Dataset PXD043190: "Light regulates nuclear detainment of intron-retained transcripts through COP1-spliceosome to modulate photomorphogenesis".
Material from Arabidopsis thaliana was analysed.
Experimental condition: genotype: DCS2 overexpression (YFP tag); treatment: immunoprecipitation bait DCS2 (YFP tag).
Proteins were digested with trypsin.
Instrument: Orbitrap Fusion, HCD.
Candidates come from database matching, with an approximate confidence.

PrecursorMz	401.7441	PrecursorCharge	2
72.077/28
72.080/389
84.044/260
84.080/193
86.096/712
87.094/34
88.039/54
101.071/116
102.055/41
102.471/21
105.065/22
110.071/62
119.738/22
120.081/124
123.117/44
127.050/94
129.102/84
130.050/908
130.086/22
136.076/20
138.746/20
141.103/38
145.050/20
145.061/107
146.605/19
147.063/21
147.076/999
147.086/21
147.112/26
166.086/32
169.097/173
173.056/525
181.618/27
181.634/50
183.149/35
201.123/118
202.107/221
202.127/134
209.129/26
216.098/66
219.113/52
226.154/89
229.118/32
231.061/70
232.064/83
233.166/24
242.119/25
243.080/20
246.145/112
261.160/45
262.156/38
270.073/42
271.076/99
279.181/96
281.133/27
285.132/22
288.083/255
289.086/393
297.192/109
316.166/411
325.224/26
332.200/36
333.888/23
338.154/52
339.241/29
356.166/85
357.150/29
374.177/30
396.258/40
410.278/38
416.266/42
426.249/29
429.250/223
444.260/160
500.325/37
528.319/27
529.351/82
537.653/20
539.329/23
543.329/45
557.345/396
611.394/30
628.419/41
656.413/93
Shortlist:
- KPAFLVQ [0.90]
Modifications: none; Formula: C39H63N9O9; Theoretical neutral mass: 801.4749 Da; Share of listed intensity explained: 62%; Bond coverage: 5 of 6; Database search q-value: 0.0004; Measured neutral mass: 801.474 Da; Residues whose order the peaks leave open: K1-P2
Fragment assignments: imm V = 72.080, imm Q-NH3 = 84.044, imm K-NH3 = 84.080, imm L/I = 86.096, imm Q = 101.071, imm F = 120.081, y1-NH3 = 130.050, internal PA-CO = 141.103, y1 = 147.076, internal PA = 169.097, b2-NH3 = 209.129, internal AF = 219.113, b2 = 226.154, y2-NH3 = 229.118, internal FL-CO = 233.166, y2 = 246.145, internal FL = 261.160, b3 = 297.192, internal PAF = 316.166, a4 = 416.266, b4-H2O = 426.249, internal PAFL = 429.250, b4 = 444.260, internal PAFLV = 528.319, a5 = 529.351, b5-H2O = 539.329, b5 = 557.345, a6 = 628.419, b6 = 656.413